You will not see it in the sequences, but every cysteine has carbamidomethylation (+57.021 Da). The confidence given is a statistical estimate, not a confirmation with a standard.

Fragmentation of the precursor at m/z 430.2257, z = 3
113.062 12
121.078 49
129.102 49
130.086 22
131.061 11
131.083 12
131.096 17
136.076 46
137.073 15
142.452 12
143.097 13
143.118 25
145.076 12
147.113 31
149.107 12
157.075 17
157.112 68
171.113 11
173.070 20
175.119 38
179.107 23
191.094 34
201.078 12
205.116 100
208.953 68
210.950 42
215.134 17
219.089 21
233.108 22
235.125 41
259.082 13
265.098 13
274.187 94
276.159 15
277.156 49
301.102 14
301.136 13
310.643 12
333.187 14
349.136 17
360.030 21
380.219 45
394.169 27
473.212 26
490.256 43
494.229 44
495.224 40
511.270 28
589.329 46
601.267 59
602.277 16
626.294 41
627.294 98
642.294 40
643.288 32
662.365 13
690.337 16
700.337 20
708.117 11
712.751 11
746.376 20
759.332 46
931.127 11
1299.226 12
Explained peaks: y1 (175.119), y2 (274.187), b5(2+) (301.136), b4 (473.212), y4 (490.256), y5 (589.329), b5 (601.267), b6 (700.337)
Candidate sequences:
1. SRNDQVVTDVR | 0.99
Modifications: none | Elemental formula: C51H89N19O20 | Calculated mass: 1287.6531 Da | Precursor error: +1.7 ppm | Share of listed intensity explained: 18% | Cleavages seen: 6 of 10 | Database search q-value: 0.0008 | Protein match: argininosuccinate lyase (LOC112295280, A0A2K1J0X5) | Residues: 186-196 | Protein's organism: Physcomitrium patens | Residues whose order the peaks leave open: S1-D4, T8-D9

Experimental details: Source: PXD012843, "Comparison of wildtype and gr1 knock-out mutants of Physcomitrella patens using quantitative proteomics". The sample was obtained from Physcomitrium patens. Cleaved with trypsin. The peptide ions were fragmented by HCD; the mass spectrometer was Q Exactive.